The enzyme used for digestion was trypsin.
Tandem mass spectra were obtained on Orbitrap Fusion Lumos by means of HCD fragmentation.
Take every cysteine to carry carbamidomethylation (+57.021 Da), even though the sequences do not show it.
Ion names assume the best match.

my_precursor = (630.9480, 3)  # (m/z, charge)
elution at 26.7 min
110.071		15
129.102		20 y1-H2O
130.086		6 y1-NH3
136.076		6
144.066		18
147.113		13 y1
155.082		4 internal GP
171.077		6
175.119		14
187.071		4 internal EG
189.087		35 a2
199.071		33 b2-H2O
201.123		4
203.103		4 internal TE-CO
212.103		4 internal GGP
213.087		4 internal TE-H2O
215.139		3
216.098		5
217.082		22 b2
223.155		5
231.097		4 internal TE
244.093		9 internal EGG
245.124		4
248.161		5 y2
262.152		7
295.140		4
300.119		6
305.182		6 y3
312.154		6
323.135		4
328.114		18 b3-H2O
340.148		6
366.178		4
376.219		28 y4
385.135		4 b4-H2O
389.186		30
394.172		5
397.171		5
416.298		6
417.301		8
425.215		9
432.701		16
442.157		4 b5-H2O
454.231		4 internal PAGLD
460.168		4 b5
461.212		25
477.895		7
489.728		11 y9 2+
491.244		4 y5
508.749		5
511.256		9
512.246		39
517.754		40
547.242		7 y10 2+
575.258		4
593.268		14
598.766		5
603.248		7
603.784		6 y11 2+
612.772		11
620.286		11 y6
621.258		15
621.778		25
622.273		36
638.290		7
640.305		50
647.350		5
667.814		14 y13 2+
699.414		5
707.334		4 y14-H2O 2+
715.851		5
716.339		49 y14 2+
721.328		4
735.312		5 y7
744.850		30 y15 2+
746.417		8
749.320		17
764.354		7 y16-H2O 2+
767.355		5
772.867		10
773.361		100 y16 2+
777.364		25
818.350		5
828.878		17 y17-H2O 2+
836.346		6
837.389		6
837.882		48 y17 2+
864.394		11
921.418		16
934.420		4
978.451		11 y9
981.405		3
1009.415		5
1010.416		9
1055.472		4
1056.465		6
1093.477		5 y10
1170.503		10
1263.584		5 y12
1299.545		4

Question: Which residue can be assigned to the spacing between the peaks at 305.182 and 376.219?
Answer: The interval measures 71.037 and matches alanine (A), residue mass 71.037.

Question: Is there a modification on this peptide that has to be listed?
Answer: Yes. Modification list: deamidation on N13.

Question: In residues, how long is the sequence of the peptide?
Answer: 19 amino acid residues.

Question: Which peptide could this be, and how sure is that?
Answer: DTEGGPAGLDSRN(+0.98)EDAGTK (98%)